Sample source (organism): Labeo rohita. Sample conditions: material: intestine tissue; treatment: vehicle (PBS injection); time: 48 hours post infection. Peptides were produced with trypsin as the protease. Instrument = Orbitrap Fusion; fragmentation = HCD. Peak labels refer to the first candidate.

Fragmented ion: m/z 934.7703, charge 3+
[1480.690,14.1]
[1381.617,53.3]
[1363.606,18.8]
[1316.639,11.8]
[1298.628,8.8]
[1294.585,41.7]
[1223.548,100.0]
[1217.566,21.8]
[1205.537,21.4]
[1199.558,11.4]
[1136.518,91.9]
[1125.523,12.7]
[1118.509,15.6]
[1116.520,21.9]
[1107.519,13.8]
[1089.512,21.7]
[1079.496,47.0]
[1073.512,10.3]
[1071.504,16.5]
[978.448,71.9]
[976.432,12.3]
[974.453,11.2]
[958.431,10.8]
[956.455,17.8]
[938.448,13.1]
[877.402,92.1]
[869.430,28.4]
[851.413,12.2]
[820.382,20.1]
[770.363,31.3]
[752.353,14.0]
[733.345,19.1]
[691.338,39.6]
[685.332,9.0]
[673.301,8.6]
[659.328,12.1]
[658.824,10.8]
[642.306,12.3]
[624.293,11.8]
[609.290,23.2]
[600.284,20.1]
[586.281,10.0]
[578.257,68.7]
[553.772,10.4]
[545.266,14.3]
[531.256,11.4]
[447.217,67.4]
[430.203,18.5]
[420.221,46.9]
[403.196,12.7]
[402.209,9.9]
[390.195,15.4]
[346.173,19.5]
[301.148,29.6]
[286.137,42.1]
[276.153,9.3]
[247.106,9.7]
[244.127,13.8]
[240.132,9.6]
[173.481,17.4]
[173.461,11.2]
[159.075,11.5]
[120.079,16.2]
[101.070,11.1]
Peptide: no peptide assigned